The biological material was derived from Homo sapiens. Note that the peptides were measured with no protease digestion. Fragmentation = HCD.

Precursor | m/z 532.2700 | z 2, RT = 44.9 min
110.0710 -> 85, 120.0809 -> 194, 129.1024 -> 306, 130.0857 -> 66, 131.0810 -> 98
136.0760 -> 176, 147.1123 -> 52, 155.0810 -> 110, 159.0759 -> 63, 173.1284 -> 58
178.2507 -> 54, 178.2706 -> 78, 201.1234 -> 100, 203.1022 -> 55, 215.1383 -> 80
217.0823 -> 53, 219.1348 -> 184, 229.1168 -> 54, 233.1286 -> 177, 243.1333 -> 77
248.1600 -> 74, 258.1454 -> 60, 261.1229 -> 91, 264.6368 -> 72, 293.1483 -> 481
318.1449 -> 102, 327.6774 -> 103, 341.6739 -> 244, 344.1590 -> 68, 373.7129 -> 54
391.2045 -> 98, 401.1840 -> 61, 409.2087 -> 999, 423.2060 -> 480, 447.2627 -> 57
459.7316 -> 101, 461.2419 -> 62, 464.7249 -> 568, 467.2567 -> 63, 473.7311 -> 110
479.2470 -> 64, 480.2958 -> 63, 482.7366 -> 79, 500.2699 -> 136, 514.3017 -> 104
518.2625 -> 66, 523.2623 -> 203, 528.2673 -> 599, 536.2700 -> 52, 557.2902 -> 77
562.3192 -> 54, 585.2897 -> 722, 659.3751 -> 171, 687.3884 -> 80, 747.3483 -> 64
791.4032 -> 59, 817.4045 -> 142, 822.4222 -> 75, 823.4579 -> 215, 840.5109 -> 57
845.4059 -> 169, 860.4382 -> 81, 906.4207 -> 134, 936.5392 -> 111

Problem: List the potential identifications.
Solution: RSFHGPYTV
Conf.: confident, 99%

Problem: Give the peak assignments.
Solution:
ion	m/z
y2 +TV	219.13
y4 +PY	479.25
y5 +G	536.27
b3 +RSF	391.20
b4 +H	528.27
b4++	264.64
b5 +G	585.29
b5++	293.15
b6++ +P	341.67
b7 +Y	845.41
b7++	423.21
b8++ +T	473.73
y2-H2O	201.12
y4-H2O	461.24
y5-H2O	518.26
b8-H2O++	464.72
a4	500.27
a5	557.29
a7	817.40
precursor-H2O++	523.26
int. GP	155.08
int. PY-CO	233.13
int. PY	261.12
int. GPY	318.14
immonium H	110.07
immonium F	120.08
immonium Y	136.08

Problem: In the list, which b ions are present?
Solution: b3, b4, b5, b6, b7 and b8.

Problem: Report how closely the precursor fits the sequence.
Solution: Expected m/z 532.2696; deviation +0.7 ppm.

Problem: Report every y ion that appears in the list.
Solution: y2, y4 and y5.

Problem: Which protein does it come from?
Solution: Transient receptor potential cation channel subfamily M member 2 (TRPM2, O94759), residues 1311 to 1319.